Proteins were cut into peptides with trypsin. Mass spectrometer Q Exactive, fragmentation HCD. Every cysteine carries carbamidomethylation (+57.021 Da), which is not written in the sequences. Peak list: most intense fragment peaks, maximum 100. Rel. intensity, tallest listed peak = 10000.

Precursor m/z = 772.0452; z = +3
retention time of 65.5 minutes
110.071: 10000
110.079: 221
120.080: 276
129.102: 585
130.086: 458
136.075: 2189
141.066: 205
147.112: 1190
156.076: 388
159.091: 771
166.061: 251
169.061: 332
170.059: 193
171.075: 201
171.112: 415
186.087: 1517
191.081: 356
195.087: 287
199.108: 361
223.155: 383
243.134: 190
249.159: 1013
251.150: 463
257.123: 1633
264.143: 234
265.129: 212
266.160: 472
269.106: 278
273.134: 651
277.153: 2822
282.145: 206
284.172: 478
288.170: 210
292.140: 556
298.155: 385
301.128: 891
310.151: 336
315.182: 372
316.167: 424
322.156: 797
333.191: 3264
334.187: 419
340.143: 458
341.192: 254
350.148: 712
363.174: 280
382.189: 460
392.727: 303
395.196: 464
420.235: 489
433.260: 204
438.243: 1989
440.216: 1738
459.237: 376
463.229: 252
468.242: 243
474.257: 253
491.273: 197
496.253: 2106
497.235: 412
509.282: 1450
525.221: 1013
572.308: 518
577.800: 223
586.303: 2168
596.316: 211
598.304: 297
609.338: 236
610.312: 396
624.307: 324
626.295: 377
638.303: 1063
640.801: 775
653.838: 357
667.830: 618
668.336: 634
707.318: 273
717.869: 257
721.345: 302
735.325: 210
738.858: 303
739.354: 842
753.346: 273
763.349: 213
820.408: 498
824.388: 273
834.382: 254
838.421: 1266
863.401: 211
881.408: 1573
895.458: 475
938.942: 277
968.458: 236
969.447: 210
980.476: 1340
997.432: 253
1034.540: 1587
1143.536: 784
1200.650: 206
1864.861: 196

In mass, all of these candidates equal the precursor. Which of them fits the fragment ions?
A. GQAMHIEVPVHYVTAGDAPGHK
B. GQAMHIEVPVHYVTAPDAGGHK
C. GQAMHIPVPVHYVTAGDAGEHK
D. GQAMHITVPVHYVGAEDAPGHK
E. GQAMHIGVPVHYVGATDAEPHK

Answer D: GQAMHITVPVHYVGAEDAPGHK. Count the b and y ions that match: 12 for A, 8 for B, 7 for C, 25 for D and 8 for E.

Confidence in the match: 0.99
Marked peaks: 110.071: imm(H), 129.102: y1-H2O+, 130.086: y1-NH3+, 136.075: imm(Y), 147.112: y1+, 169.061: b2-NH3+, 186.087: b2+, 195.087: internal GH, 223.155: internal HI-CO, 251.150: internal HI, 257.123: b3+, 266.160: y2-H2O+, 269.106: internal MH, 273.134: internal HY-CO, 284.172: y2+, 292.140: internal PGH, 301.128: internal HY, 334.187: internal PVH, 340.143: internal AMH, 341.192: y3+, 363.174: internal APGH, 382.189: internal MHI, 420.235: y4-H2O+, 438.243: y4+, 459.237: b9-H2O++, 468.242: b9++, 509.282: y5+, 525.221: b5+, 586.303: b11++, 596.316: internal PVHYV, 610.312: a6+, 624.307: y6+, 638.303: b6+, 640.801: y12++, 667.830: b12++, 668.336: b12++ M+1, 721.345: b7-H2O+, 738.858: y14++, 739.354: b7+, 753.346: y7+, 820.408: b8-H2O+, 824.388: y8+, 838.421: b8+, 863.401: y9-H2O+, 881.408: y9+, 895.458: y17++, 938.942: b18++, 980.476: y10+, 1034.540: b10+, 1143.536: y11+